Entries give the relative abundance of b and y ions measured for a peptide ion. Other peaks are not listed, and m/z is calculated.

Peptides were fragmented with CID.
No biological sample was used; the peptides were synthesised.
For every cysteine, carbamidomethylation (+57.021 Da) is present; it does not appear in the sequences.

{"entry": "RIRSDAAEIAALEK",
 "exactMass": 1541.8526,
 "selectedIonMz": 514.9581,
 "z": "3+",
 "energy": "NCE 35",
 "mz_values": [147.113, 195.123, 213.650, 257.166, 266.160, 270.192, 276.155, 314.680, 322.703, 350.198, 385.717, 387.224, 389.239, 422.742, 426.294, 450.238, 458.261, 460.277, 506.780, 531.314, 542.299, 559.290, 577.817, 628.353, 634.359, 637.341, 644.398, 693.883, 698.881, 699.390, 770.427, 773.440, 844.477, 899.469, 915.515, 1012.553, 1030.542, 1117.573, 1154.628],
 "intensity_values": [1, 1, 3, 2, 6, 3, 6, 55, 1, 3, 4, 1, 4, 1, 1, 19, 1, 7, 11, 7, 35, 1, 81, 4, 47, 1, 7, 2, 100, 72, 1, 2, 2, 1, 21, 1, 1, 1, 1],
 "ann": ["y_1", "y_3^2", "b_3^2", "b_4^2", "y_5^2", "b_2", "y_2", "b_5^2", "y_6^2", "b_6^2", "b_7^2", "y_7^2", "y_3", "y_8^2", "b_3", "b_8^2", "y_9^2", "y_4", "b_9^2", "y_5", "b_10^2", "y_11^2", "b_11^2", "b_5", "b_12^2", "y_12^2", "y_6", "y_13^2", "b_13^2", "b_6", "b_7", "y_7", "y_8", "b_8", "y_9", "b_9", "y_10", "y_11", "b_11"]}

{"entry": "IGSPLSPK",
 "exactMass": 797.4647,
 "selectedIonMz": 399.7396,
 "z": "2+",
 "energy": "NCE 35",
 "mz_values": [147.113, 171.113, 244.166, 258.145, 271.171, 314.687, 331.198, 343.198, 355.198, 444.282, 468.282, 541.334, 555.314, 628.366, 652.366, 685.388],
 "intensity_values": [1, 52, 11, 41, 19, 44, 23, 1, 3, 12, 6, 100, 5, 97, 1, 96],
 "ann": ["y_1", "b_2", "y_2", "b_3", "y_5^2", "y_6^2", "y_3", "y_7^2", "b_4", "y_4", "b_5", "y_5", "b_6", "y_6", "b_7", "y_7"]}

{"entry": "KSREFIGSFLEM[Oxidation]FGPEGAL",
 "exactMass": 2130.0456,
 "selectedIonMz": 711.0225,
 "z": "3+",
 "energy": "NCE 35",
 "mz_values": [203.139, 216.134, 251.143, 260.160, 324.677, 372.235, 381.219, 389.203, 409.730, 453.246, 486.256, 501.278, 526.780, 543.277, 583.322, 647.843, 648.346, 690.346, 721.361, 761.430, 794.895, 818.452, 823.406, 837.381, 871.932, 905.484, 936.453, 958.467, 964.964, 966.424, 1000.483, 1052.552, 1079.508, 1165.636, 1226.576, 1294.679, 1313.608, 1370.630, 1441.714, 1483.714],
 "intensity_values": [1, 1, 1, 1, 1, 1, 2, 1, 1, 2, 3, 1, 3, 4, 4, 5, 5, 3, 2, 1, 11, 1, 10, 2, 2, 1, 32, 1, 42, 10, 100, 1, 1, 1, 1, 1, 1, 1, 1, 1],
 "ann": ["y_2", "b_2", "b_4^2", "y_3", "b_5^2", "b_3", "b_6^2", "y_4", "b_7^2", "b_8^2", "y_5", "b_4", "b_9^2", "y_6", "b_10^2", "b_11^2", "b_5", "y_7", "b_12^2", "b_6", "b_13^2", "b_7", "b_14^2", "y_8", "b_15^2", "b_8", "b_16^2", "y_17^2", "b_17^2", "y_9", "b_18^2", "b_9", "y_10", "b_10", "y_11", "b_11", "y_12", "y_13", "b_12", "y_14"]}

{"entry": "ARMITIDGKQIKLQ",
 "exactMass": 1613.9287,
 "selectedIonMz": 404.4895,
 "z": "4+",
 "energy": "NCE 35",
 "mz_values": [147.076, 180.097, 228.146, 236.639, 251.173, 253.169, 260.160, 272.176, 287.163, 310.519, 315.203, 329.520, 343.705, 348.213, 359.186, 372.206, 379.250, 381.896, 388.255, 407.761, 419.591, 429.729, 452.599, 463.271, 465.274, 472.270, 490.294, 493.776, 501.340, 515.304, 521.816, 557.805, 572.340, 573.318, 614.348, 629.398, 678.395, 686.402, 694.403, 801.429, 858.450, 929.541, 986.545],
 "intensity_values": [1, 1, 1, 1, 1, 1, 1, 1, 22, 3, 2, 11, 6, 29, 5, 1, 1, 15, 12, 2, 1, 1, 1, 2, 100, 9, 1, 1, 2, 1, 36, 4, 28, 18, 1, 2, 1, 1, 1, 1, 1, 1, 1],
 "ann": ["y_1", "b_3^2", "b_2", "b_4^2", "y_4^2", "y_6^3", "y_2", "y_7^3", "b_5^2", "y_8^3", "y_5^2", "b_9^3", "b_6^2", "y_9^3", "b_3", "b_10^3", "y_6^2", "y_10^3", "y_3", "y_7^2", "y_11^3", "b_8^2", "b_12^3", "y_12^3", "y_8^2", "b_4", "b_13^3", "b_9^2", "y_4", "y_13^3", "y_9^2", "b_10^2", "y_10^2", "b_5", "b_11^2", "y_5", "b_12^2", "b_6", "y_12^2", "b_7", "b_8", "y_8", "b_9"]}

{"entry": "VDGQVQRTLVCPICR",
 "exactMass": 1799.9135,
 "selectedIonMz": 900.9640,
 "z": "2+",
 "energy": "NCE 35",
 "mz_values": [272.124, 335.150, 392.209, 400.183, 442.733, 448.234, 459.238, 499.251, 499.275, 545.286, 548.809, 587.813, 627.310, 651.842, 677.351, 705.317, 733.893, 765.406, 783.411, 804.385, 851.430, 884.458, 917.470, 997.543, 1018.517, 1096.611, 1174.618, 1256.642, 1302.677, 1353.694, 1401.745, 1466.778, 1529.804, 1586.825, 1626.809],
 "intensity_values": [1, 7, 2, 9, 6, 3, 1, 5, 5, 65, 3, 11, 6, 9, 3, 100, 8, 22, 34, 53, 27, 62, 32, 18, 73, 71, 8, 49, 4, 4, 2, 23, 1, 1, 25],
 "ann": ["b_3", "y_2", "b_7^2", "b_4", "b_8^2", "y_3", "y_7^2", "b_5", "b_9^2", "y_4", "b_10^2", "y_9^2", "b_6", "y_10^2", "b_12^2", "y_5", "b_13^2", "y_12^2", "b_7", "y_6", "y_14^2", "b_8", "y_7", "b_9", "y_8", "b_10", "y_9", "b_11", "y_10", "b_12", "y_11", "b_13", "y_12", "y_13", "b_14"]}

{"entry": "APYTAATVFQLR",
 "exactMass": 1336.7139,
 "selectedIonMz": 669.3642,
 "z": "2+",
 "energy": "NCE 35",
 "mz_values": [288.203, 332.160, 382.227, 416.262, 433.208, 453.264, 503.788, 504.245, 563.330, 575.282, 585.319, 633.846, 662.398, 676.330, 763.446, 775.398, 834.483, 905.520, 922.467, 1006.568, 1050.526, 1163.609, 1169.631, 1266.684],
 "intensity_values": [7, 8, 1, 19, 16, 1, 1, 31, 76, 24, 10, 28, 33, 2, 70, 15, 100, 55, 4, 46, 5, 5, 18, 1],
 "ann": ["y_2", "b_3", "y_6^2", "y_3", "b_4", "y_8^2", "y_9^2", "b_5", "y_4", "b_6", "y_10^2", "y_11^2", "y_5", "b_7", "y_6", "b_8", "y_7", "y_8", "b_9", "y_9", "b_10", "b_11", "y_10", "y_11"]}

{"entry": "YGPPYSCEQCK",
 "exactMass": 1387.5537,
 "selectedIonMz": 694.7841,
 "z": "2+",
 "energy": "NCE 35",
 "mz_values": [221.092, 307.143, 318.145, 362.641, 406.157, 415.198, 435.202, 487.689, 536.215, 564.245, 578.261, 584.742, 613.252, 665.293, 724.275, 811.307, 825.324, 954.366, 974.371, 1071.423, 1082.425, 1168.476, 1225.498, 1242.455],
 "intensity_values": [1, 1, 1, 1, 1, 1, 1, 1, 1, 1, 2, 100, 8, 1, 2, 4, 1, 1, 2, 7, 1, 1, 1, 1],
 "ann": ["b_2", "y_2", "b_3", "y_5^2", "y_6^2", "b_4", "y_3", "y_7^2", "y_8^2", "y_4", "b_5", "y_9^2", "y_10^2", "b_6", "y_5", "y_6", "b_7", "b_8", "y_7", "y_8", "b_9", "y_9", "y_10", "b_10"]}

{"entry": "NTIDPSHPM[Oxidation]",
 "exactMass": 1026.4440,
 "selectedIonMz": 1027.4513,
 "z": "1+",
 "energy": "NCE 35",
 "mz_values": [329.182, 400.165, 444.209, 487.197, 541.262, 584.250, 628.294, 699.277, 765.353, 812.361, 862.405, 913.408],
 "intensity_values": [1, 3, 1, 1, 2, 100, 1, 13, 88, 3, 19, 3],
 "ann": ["b_3", "y_3", "b_4", "y_4", "b_5", "y_5", "b_6", "y_6", "b_7", "y_7", "b_8", "y_8"]}

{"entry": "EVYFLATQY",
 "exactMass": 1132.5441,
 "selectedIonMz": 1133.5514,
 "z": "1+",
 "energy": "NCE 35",
 "mz_values": [392.182, 411.187, 482.225, 539.250, 595.309, 652.334, 723.371, 742.377, 824.419, 905.440, 952.477],
 "intensity_values": [1, 4, 2, 7, 10, 26, 65, 10, 52, 12, 100],
 "ann": ["b_3", "y_3", "y_4", "b_4", "y_5", "b_5", "b_6", "y_6", "b_7", "y_7", "b_8"]}

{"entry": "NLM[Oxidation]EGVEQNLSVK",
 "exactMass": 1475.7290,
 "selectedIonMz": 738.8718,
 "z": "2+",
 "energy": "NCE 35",
 "mz_values": [228.134, 246.181, 333.213, 375.170, 409.224, 446.297, 487.269, 504.212, 551.791, 560.340, 561.234, 625.308, 660.302, 681.850, 688.399, 789.345, 817.441, 916.510, 917.403, 973.531, 1031.446, 1102.574, 1144.530, 1231.562, 1249.609, 1330.631],
 "intensity_values": [5, 4, 28, 11, 1, 10, 3, 16, 1, 23, 13, 99, 42, 21, 37, 13, 100, 18, 18, 65, 6, 47, 27, 7, 24, 9],
 "ann": ["b_2", "y_2", "y_3", "b_3", "y_7^2", "y_4", "y_9^2", "b_4", "y_10^2", "y_5", "b_5", "y_11^2", "b_6", "y_12^2", "y_6", "b_7", "y_7", "y_8", "b_8", "y_9", "b_9", "y_10", "b_10", "b_11", "y_11", "b_12"]}

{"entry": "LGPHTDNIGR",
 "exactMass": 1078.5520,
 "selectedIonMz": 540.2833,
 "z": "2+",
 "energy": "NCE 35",
 "mz_values": [171.113, 175.119, 232.140, 268.166, 311.153, 338.175, 345.224, 368.175, 405.224, 406.704, 424.717, 453.227, 455.230, 459.267, 483.741, 506.272, 574.294, 621.299, 675.342, 735.342, 812.401, 848.426, 905.448, 909.454, 966.475],
 "intensity_values": [1, 2, 3, 1, 1, 1, 2, 1, 9, 21, 1, 1, 100, 22, 56, 4, 17, 10, 47, 2, 18, 4, 3, 3, 1],
 "ann": ["b_2", "y_1", "y_2", "b_3", "b_6^2", "y_6^2", "y_3", "b_7^2", "b_4", "y_7^2", "b_8^2", "b_9^2", "y_8^2", "y_4", "y_9^2", "b_5", "y_5", "b_6", "y_6", "b_7", "y_7", "b_8", "b_9", "y_8", "y_9"]}

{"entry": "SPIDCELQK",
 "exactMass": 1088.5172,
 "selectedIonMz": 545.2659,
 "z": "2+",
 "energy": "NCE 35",
 "mz_values": [185.092, 259.153, 275.171, 298.176, 339.168, 388.255, 396.681, 413.203, 453.223, 501.750, 517.298, 573.234, 677.329, 702.276, 792.356, 815.360, 905.440, 943.419, 1002.492],
 "intensity_values": [7, 1, 4, 11, 1, 9, 1, 18, 28, 72, 23, 3, 37, 8, 100, 9, 46, 17, 1],
 "ann": ["b_2", "y_4^2", "y_2", "b_3", "y_5^2", "y_3", "y_6^2", "b_4", "y_7^2", "y_8^2", "y_4", "b_5", "y_5", "b_6", "y_6", "b_7", "y_7", "b_8", "y_8"]}

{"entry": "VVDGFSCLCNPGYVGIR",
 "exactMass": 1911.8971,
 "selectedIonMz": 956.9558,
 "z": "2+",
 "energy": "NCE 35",
 "mz_values": [288.203, 345.224, 371.193, 438.240, 444.293, 518.256, 518.261, 574.798, 605.293, 607.356, 664.378, 698.329, 761.430, 765.324, 771.863, 800.374, 857.887, 875.473, 878.408, 907.422, 1035.504, 1038.438, 1148.588, 1152.481, 1249.534, 1306.555, 1308.619, 1395.651, 1469.619, 1542.719, 1568.687, 1625.709, 1714.768, 1738.793],
 "intensity_values": [1, 20, 1, 1, 26, 4, 4, 2, 3, 18, 4, 4, 100, 5, 1, 15, 43, 44, 12, 13, 42, 9, 17, 28, 1, 8, 21, 24, 15, 5, 15, 1, 5, 3],
 "ann": ["y_2", "y_3", "b_4", "y_8^2", "y_4", "y_9^2", "b_5", "y_10^2", "b_6", "y_5", "y_6", "y_12^2", "y_7", "b_7", "y_13^2", "y_14^2", "y_15^2", "y_8", "b_8", "y_16^2", "y_9", "b_9", "y_10", "b_10", "b_11", "b_12", "y_11", "y_12", "b_13", "y_13", "b_14", "b_15", "y_15", "b_16"]}